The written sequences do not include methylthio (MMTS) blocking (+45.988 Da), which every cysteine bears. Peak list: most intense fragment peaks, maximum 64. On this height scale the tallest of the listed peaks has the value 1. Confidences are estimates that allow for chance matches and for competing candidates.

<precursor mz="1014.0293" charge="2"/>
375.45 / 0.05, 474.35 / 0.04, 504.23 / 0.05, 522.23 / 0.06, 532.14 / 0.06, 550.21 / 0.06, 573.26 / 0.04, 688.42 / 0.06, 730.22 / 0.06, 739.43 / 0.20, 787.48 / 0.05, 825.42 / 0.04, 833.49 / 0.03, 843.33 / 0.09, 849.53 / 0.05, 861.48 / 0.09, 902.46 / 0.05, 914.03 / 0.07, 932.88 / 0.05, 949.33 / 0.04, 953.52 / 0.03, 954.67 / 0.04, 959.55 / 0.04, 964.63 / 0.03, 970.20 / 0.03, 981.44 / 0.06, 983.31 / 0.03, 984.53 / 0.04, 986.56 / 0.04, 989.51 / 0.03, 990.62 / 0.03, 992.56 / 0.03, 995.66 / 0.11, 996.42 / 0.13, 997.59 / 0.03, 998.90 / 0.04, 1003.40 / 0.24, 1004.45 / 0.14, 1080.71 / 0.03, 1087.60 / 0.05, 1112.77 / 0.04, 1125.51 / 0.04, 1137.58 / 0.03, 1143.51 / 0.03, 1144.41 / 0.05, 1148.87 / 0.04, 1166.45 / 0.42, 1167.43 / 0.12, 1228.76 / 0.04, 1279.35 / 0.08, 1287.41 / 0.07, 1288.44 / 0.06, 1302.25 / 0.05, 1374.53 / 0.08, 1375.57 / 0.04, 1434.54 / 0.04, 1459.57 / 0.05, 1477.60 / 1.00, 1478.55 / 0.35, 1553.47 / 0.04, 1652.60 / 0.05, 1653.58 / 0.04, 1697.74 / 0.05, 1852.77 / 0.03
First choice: SLEGYPTLYTDVDVVTVR
Confidence: 0.90
Mass error: +9.0 ppm
Explained intensity: 69%
Bonds covered: 12 of 17
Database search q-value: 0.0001
Protein match: Isocitrate dehydrogenase [NAD] subunit, mitochondrial (BEMITA_LOCUS4779, A0A9P0A730)
Residues: 121-138
Protein's organism: Bemisia tabaci
Stretches of unproven order: S1-L2, G4-Y5, P6-L8, T16-V17
Identified fragments:
y4 474.35
y5 573.26
y6 688.42
y7 787.48
y8 902.46
y9 1003.40
y10 1166.45
y13 1477.60
y13^2+ 739.43
y15 1697.74
y15^2+ 849.53
y16^2+ 914.03
b5 550.21
b8 861.48
b10 1125.51
b15 1652.60
b17 1852.77
y9-NH3 986.56
b5-H2O 532.14
b7-H2O 730.22
b8-H2O 843.33
a5 522.23
a8 833.49
a9 996.42
y9 isotope 1004.45
y10 isotope 1167.43
y13 isotope 1478.55
b15 isotope 1653.58

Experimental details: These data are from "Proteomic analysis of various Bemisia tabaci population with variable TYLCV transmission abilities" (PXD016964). The biological material was derived from Bemisia tabaci. Sample conditions: material: whole adult insects; medium: cotton seedlings. Proteins were cut into peptides with trypsin. Tandem mass spectra were obtained on LTQ Orbitrap Velos. MS2 resolution: low (0.5 m/z tolerance).